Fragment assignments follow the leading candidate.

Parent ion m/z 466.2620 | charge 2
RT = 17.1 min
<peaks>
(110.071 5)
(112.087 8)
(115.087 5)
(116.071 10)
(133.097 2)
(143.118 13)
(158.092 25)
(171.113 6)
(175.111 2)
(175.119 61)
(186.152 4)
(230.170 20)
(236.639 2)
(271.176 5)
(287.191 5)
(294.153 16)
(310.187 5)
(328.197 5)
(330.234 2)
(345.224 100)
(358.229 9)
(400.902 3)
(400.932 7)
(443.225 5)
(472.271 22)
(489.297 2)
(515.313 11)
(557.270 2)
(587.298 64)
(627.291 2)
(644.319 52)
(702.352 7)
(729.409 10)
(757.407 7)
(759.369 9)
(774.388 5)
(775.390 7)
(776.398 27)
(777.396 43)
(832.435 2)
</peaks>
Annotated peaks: 175.119 = y1 +R, 345.224 = y3 +GI, 287.191 = b1 +[+229.1629]-G, 358.229 = b2 +A, 472.271 = b3 +N, 587.298 = b4 +D, 644.319 = b5 +G, 757.407 = b6 +I, 158.092 = y1-NH3, 271.176 = y2-NH3, 328.197 = y3-NH3, 443.225 = y4-NH3, 557.270 = y5-NH3, 627.291 = b5-NH3, 330.234 = a2, 729.409 = a6, 143.118 = int(GI-CO), 171.113 = int(GI), 112.087 = Imm-R-NH3, 230.170 = cleaved tag
Rank 1: [+229.1629]-GANDGIR
Posterior probability: 0.99
Mods: a TMT 6/10/11-plex tag on the N-terminus | Chemical formula: C35[13C]4H67N12[15N]O13 | Matched intensity: 71% | Backbone bonds with an ion: 6 of 6 | Protein match: FYVE and coiled-coil domain-containing protein 1 (Fyco1, D3Z9D2) | Protein's organism: Rattus norvegicus | Precursor neutral mass: 930.509 Da

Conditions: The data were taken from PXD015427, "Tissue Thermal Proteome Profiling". The sample was taken from Rattus norvegicus. The digestion used trypsin. Acquisition details: instrument Q Exactive, fragmentation HCD.